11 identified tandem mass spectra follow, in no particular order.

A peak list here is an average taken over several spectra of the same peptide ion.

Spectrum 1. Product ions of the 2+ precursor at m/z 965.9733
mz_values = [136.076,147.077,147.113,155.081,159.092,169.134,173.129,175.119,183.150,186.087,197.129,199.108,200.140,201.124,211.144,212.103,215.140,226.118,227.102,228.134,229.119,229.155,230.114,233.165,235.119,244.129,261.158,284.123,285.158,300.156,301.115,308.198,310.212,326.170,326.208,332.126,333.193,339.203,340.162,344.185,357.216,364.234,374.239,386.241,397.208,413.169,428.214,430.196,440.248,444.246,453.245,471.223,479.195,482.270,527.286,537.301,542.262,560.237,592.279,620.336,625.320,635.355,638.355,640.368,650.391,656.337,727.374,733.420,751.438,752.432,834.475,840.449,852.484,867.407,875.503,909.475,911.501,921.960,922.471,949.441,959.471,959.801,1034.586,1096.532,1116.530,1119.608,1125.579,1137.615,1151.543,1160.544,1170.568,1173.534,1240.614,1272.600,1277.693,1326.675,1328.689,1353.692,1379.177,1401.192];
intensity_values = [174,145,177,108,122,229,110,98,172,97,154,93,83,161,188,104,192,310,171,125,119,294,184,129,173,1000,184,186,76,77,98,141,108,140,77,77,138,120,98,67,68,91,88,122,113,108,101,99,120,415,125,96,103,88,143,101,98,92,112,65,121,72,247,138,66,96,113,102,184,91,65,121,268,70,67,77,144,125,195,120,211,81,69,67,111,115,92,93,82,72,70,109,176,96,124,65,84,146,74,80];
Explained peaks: y1 = 147.113, a2 = 201.124, b2 = 229.119, b4-H2O = 413.169, y4 = 482.270, b5-H2O = 560.237, y6 = 656.337, y7 = 727.374, y8 = 840.449, y9 = 911.501, y11 = 1125.579, y12 = 1240.614, y13 = 1353.692
Putative IDs:
- DIDSFIDDVALASSPTHK - 90%
Modified residues: none; Share of listed intensity explained: 12%

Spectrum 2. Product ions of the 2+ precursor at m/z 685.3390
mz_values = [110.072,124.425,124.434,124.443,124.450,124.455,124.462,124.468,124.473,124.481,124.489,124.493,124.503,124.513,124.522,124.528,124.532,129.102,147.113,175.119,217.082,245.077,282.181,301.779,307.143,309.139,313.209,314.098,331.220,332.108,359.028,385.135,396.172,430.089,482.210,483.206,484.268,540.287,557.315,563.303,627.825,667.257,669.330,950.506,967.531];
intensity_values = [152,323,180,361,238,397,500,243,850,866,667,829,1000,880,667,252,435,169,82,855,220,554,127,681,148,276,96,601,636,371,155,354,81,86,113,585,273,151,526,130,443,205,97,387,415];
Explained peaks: y1 = 175.119, a2 = 217.082, b2 = 245.077, int PAL = 282.181, y2-H2O = 313.209, b3-H2O = 314.098, y2 = 331.220, b3 = 332.108, b4-H2O = 385.135, y8 2+ = 484.268, y4-NH3 = 540.287, y4 = 557.315, y10 2+ = 563.303, y11 2+ = 627.825, y5-NH3 = 669.330, y8-NH3 = 950.506, y8 = 967.531
Putative IDs:
- DESAPALEPERR - 99%
Modified residues: none; Share of listed intensity explained: 35%

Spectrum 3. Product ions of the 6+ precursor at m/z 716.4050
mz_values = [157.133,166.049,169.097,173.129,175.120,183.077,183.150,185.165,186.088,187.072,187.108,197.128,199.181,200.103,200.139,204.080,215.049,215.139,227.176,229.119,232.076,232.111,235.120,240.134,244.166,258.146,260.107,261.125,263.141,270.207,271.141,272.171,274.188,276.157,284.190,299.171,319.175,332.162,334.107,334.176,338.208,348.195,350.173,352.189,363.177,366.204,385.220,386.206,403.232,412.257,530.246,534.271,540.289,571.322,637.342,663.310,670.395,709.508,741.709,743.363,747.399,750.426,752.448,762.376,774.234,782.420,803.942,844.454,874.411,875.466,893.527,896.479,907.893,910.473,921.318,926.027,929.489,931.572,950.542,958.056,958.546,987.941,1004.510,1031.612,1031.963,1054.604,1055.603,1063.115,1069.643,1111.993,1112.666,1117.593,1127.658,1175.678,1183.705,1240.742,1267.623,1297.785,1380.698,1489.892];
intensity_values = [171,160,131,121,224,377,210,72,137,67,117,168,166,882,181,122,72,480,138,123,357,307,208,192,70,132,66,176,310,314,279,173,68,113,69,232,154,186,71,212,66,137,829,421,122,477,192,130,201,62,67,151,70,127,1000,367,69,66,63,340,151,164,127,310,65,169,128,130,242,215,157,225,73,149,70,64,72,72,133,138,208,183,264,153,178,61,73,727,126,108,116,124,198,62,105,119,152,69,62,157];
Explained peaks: b2-NH3 = 183.077, b2 = 200.103, y2-NH3 = 258.146, b3 = 271.141, y5 2+ = 319.175, int PHQ = 363.177, y3-H2O = 385.220, y3-NH3 = 386.206, y3 = 403.232, b5 = 530.246, y4 = 540.289, y5 = 637.342, y6 = 750.426, y16 2+ = 893.527, y8 = 950.542, y17 2+ = 958.056, y17 2+ M+1 = 958.546, y27 3+ = 987.941, y28 3+ = 1031.612, y28 3+ M+1 = 1031.963, y19-NH3 2+ = 1054.604, y19 2+ = 1063.115, y31 3+ = 1111.993, y21 2+ = 1183.705
Putative IDs:
- AQAC(+57.02)VSAGNTGALMGLAKLLLKPLEGIERPALVTVLPHQQK - 90%
Modified residues: carbamidomethylation on C4; Share of listed intensity explained: 31%

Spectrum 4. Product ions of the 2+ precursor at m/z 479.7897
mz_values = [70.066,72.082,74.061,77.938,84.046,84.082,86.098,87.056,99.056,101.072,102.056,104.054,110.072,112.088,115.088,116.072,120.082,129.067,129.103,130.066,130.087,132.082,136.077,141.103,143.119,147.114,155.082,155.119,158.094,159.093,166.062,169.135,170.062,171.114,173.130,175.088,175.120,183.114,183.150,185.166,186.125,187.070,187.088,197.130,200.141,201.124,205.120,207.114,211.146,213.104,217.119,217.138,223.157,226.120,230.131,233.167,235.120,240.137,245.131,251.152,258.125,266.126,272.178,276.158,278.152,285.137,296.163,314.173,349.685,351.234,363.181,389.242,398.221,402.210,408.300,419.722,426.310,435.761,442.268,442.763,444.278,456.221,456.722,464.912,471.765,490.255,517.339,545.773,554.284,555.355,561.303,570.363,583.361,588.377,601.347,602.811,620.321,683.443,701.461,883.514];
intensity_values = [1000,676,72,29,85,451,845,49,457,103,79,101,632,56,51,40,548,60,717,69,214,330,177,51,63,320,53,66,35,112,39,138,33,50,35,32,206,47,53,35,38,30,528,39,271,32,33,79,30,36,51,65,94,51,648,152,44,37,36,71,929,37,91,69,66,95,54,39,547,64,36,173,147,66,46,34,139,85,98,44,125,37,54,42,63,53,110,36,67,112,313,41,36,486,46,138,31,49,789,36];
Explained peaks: E-H2O immonium = 84.046, K-NH3 immonium = 84.082, L/I immonium = 86.098, E immonium = 102.056, y1-H2O = 129.103, y1-NH3 = 130.087, y1 = 147.114, W immonium = 159.093, a2 = 230.131, b2 = 258.125, y2 = 276.158, y6 2+ = 351.234, y3 = 389.242, int IAKL = 426.310, y7-NH3 2+ = 435.761, int AKLE = 442.268, y7 2+ = 444.278, y4 = 517.339, y5-H2O = 570.363, y5 = 588.377, y6 = 701.461
Putative IDs:
- AWIAKLEK - 99%
Modified residues: none; Share of listed intensity explained: 41%

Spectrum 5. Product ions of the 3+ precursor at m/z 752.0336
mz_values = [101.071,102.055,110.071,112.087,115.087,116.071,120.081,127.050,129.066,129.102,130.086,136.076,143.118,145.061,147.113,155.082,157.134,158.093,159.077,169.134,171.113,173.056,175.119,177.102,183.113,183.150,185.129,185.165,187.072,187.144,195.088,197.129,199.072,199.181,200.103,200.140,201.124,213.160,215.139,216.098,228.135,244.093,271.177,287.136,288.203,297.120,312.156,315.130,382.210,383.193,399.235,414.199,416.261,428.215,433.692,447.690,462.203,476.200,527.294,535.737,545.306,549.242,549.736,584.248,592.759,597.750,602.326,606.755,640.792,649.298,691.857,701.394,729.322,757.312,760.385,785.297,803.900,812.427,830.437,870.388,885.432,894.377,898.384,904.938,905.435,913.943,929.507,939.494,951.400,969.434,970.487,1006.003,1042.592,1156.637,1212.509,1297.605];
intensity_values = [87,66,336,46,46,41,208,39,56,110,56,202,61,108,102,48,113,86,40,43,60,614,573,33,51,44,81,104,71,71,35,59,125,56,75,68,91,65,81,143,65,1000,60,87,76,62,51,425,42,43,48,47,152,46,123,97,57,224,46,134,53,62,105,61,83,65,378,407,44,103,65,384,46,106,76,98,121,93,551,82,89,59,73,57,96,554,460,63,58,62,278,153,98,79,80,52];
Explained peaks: Q immonium = 101.071, E immonium = 102.055, H immonium = 110.071, R-NH3 immonium = 112.087, F immonium = 120.081, int GA = 129.066, Y immonium = 136.076, int LG-CO = 143.118, int AL-CO = 157.134, y1-NH3 = 158.093, int GE-CO = 159.077, int LG = 171.113, y1 = 175.119, int AL = 185.129, int IV-CO = 185.165, int GE = 187.072, int HG = 195.088, int GAA = 200.103, int NI-CO = 200.140, int IV = 213.160, int NI = 228.135, y2-NH3 = 271.177, y2 = 288.203, int GEQ-H2O = 297.120, int GEQ = 315.130, y3-NH3 = 399.235, int VGEQ = 414.199, y3 = 416.261, int GEQI = 428.215, b9 2+ = 447.690, b10 2+ = 476.200, y4-H2O = 527.294, y4 = 545.306, b11 2+ = 549.736, b12-H2O 2+ = 597.750, y5 = 602.326, b12 2+ = 606.755, y6 = 701.394, a8 = 729.322, b8 = 757.312, y7-H2O = 812.427, y7 = 830.437, b9 = 894.377, y8 = 929.507, b10 = 951.400, y9 = 1042.592, y10 = 1156.637, b12 = 1212.509
Putative IDs:
- DGAALGYSHGFNIVEVGEQIR plus a sodium ion in place of a proton (+21.982 Da), site not determined - 99%

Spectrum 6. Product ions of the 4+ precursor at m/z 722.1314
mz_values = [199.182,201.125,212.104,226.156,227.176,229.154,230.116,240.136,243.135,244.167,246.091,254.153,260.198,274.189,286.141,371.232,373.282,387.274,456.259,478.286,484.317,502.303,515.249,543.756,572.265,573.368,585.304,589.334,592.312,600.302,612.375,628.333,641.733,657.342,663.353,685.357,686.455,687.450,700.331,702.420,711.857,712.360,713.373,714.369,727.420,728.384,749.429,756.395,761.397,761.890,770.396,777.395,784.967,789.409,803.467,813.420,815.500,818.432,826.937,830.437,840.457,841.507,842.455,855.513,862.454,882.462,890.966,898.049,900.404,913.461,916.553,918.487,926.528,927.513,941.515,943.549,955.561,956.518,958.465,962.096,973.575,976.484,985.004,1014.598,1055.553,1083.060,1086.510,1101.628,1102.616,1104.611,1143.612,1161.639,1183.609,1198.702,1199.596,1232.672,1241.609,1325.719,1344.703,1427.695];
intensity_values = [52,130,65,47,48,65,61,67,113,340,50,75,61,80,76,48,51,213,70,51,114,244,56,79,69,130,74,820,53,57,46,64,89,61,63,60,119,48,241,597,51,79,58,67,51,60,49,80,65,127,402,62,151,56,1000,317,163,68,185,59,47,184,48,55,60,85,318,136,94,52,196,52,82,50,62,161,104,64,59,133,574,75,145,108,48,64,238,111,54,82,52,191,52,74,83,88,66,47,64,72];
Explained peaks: int IS = 201.125, int GMG = 246.091, y2 = 274.189, int ADV = 286.141, y3 = 387.274, b4 = 456.259, y9-H2O 2+ = 478.286, y4 = 502.303, b5 = 585.304, y5 = 589.334, b6 = 700.331, y6 = 702.420, b14-H2O 2+ = 761.890, y7 = 803.467, b7 = 813.420, b15-H2O 2+ = 818.432, b17-H2O 2+ = 882.462, y8 = 916.553, b8 = 941.515, y9-H2O = 955.561, y9 = 973.575, b19-H2O 2+ = 976.484, y10 = 1104.611, y11 = 1161.639, b23-H2O 2+ = 1183.609, y12 = 1232.672, b24-NH3 2+ = 1241.609
Putative IDs:
- ARIDEDLKN(+0.98)QAADVLAGMGLTISDLVR - 98%
Modified residues: deamidation on N9; Share of listed intensity explained: 47%

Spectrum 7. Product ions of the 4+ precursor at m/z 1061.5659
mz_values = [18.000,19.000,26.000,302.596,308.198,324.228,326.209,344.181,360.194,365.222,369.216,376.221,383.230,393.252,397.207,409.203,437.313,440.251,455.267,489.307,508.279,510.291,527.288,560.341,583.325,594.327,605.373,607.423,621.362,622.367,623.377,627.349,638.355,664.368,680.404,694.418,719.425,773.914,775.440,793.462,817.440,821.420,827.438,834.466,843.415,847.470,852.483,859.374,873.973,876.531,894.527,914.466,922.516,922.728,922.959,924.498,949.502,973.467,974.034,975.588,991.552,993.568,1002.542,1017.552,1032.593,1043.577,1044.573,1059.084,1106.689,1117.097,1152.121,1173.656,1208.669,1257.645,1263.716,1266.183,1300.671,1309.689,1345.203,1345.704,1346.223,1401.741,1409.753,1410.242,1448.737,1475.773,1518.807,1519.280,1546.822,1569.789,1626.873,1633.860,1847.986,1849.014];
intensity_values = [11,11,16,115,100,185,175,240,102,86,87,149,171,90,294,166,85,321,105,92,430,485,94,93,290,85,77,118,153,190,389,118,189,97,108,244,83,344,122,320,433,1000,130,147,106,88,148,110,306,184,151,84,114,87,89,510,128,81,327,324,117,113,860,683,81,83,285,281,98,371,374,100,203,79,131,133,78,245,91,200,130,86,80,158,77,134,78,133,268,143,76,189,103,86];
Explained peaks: int PLL = 324.228, a4 = 369.216, y3 = 376.221, b4 = 397.207, int PLLI = 437.313, y4 = 489.307, b5 = 510.291, y5 = 560.341, b6-H2O = 605.373, int PLLIAV = 607.423, b6 = 623.377, b7 = 694.418, y14 2+ = 773.914, y15 2+ = 817.440, y16 2+ = 873.973, b9-H2O = 876.531, b9 = 894.527, y17 2+ = 924.498, y18 2+ = 974.034, b10-H2O = 975.588, y19 2+ = 1002.542, y20 2+ = 1059.084, b11 = 1106.689, y22 2+ = 1152.121, y23 2+ = 1208.669, y24-NH3 2+ = 1257.645, y11 = 1263.716, y24 2+ = 1266.183, y25-H2O 2+ = 1300.671, y25 2+ = 1309.689, y26 2+ = 1345.203, y26 2+ M+1 = 1345.704, y26 2+ M+2 = 1346.223, y27 2+ = 1409.753, y27 2+ M+1 = 1410.242, y14 = 1546.822, y15 = 1633.860, y17 = 1847.986, y17 M+1 = 1849.014
Putative IDs:
- DAPLLIAVTVLTSMEASDLADLGVTLSPADYAERLAALTQK - 99%
Modified residues: none; Share of listed intensity explained: 49%

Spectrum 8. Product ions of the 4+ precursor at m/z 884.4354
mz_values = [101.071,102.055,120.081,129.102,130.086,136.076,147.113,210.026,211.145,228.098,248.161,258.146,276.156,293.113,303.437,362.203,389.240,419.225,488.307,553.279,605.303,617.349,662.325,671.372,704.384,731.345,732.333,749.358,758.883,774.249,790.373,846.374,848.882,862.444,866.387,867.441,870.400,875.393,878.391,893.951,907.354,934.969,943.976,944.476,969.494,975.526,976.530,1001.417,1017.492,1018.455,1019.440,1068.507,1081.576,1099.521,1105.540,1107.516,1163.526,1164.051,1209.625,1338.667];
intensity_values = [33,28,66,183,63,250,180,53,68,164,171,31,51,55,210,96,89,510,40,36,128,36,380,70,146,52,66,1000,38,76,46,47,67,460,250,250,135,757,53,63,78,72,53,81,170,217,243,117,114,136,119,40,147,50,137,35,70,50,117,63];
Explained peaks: Q immonium = 101.071, E immonium = 102.055, F immonium = 120.081, y1-H2O = 129.102, y1-NH3 = 130.086, Y immonium = 136.076, y1 = 147.113, b5 2+ = 258.146, y2 = 276.156, y3 = 389.240, int VFTA = 419.225, y4 = 488.307, b11 2+ = 553.279, y5 = 617.349, b7 = 671.372, y6 = 704.384, b15 2+ = 758.883, y7 = 867.441, b19-H2O 2+ = 934.969, b19 2+ = 943.976, b19 2+ M+1 = 944.476, b20 2+ = 1017.492, y9 = 1081.576, b11 = 1105.540, b22 2+ = 1163.526, y10 = 1209.625, y11 = 1338.667
Putative IDs:
- ATKVDGVFTADPAKDPTATM(+15.99)YEQLTYSEVLEK - 99%
Modified residues: oxidation on M20; Share of listed intensity explained: 34%

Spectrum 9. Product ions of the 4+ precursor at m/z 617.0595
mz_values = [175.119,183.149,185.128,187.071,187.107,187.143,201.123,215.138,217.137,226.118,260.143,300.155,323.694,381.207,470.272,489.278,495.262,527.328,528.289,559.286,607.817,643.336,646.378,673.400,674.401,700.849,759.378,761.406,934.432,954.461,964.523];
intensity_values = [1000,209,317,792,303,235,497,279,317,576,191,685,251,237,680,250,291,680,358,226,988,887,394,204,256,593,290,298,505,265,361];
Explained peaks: y1 = 175.119, int AL = 185.128, b2 = 187.071, int TI-CO = 187.143, int TI = 215.138, int PQ = 226.118, int MK = 260.143, b3 = 300.155, y5 2+ = 323.694, y6 2+ = 381.207, y8 2+ = 495.262, b5 = 559.286, y10 2+ = 607.817, y11 2+ = 643.336, y5 = 646.378, y12 2+ = 700.849, y6 = 761.406, b8-H2O = 934.432
Putative IDs:
- DALMKYETIDAPQIDDLMARR - 99%
Modified residues: none; Share of listed intensity explained: 65%

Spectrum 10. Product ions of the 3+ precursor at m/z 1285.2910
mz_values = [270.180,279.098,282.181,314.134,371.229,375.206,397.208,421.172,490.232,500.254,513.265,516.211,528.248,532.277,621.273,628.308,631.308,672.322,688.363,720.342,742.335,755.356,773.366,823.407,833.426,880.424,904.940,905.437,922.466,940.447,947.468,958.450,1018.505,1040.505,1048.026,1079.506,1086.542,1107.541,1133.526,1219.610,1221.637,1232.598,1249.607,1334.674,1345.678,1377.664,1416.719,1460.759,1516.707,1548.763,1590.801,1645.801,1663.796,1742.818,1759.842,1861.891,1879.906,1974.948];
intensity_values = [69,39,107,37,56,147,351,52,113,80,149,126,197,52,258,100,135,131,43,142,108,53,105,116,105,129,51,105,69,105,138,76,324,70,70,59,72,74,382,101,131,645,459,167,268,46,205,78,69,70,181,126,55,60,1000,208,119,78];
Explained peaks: b3 = 270.180, int DY = 279.098, int PLA = 282.181, int TPD = 314.134, b4 = 371.229, y3 = 375.206, int PLAD = 397.208, int ADYA = 421.172, y4 = 490.232, int PDMAI = 528.248, y5 = 621.273, int PLADYA = 631.308, b7 = 672.322, y6 = 720.342, b8-H2O = 755.356, b8 = 773.366, y7 = 833.426, y16 2+ = 880.424, b17 2+ = 905.437, y8 = 947.468, y9 = 1018.505, b20 2+ = 1048.026, y10 = 1133.526, y11 = 1232.598, y12 = 1345.678, y13 = 1416.719, y16-NH3 = 1742.818, y16 = 1759.842
Putative IDs:
- AVVTDDATGQ(+0.98)KYPLADYALTPDMAIVDANLVMDMPK - 95%
Modified residues: deamidation on Q10; Share of listed intensity explained: 63%

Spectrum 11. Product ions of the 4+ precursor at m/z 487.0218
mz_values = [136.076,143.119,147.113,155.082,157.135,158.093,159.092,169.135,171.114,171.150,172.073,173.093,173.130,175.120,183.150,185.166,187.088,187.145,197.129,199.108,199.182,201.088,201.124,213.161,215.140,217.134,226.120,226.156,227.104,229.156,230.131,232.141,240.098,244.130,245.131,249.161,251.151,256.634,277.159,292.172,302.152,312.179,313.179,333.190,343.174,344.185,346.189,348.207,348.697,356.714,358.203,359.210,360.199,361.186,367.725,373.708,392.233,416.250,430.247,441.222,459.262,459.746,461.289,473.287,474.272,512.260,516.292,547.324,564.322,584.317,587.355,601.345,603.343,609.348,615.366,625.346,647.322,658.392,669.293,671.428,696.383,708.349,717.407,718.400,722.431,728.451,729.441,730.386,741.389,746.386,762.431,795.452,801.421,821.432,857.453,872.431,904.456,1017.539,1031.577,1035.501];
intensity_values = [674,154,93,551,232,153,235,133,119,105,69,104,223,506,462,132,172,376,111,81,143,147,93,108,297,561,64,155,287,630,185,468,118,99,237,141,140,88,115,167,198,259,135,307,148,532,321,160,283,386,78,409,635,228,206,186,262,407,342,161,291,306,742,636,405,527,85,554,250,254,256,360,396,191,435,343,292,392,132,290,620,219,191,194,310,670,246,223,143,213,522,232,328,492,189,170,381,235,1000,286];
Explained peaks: y1-NH3 = 158.093, W immonium = 159.092, y1 = 175.120, a2 = 230.131, y2 = 232.141, y3-NH3 = 343.174, y3 = 360.199, b8 2+ = 459.746, y4 = 473.287, b9 2+ = 516.292, y5-NH3 = 584.317, y5 = 601.345, y16 3+ = 625.346, b6 = 708.349, y6 = 730.386, y7 = 801.421, b7 = 821.432, b9 = 1031.577
Putative IDs:
- AWLEHALPLIAEQLQGR - 99%
Modified residues: none; Share of listed intensity explained: 23%

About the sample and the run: Sample origin: Escherichia coli. Fragmentation was carried out by HCD.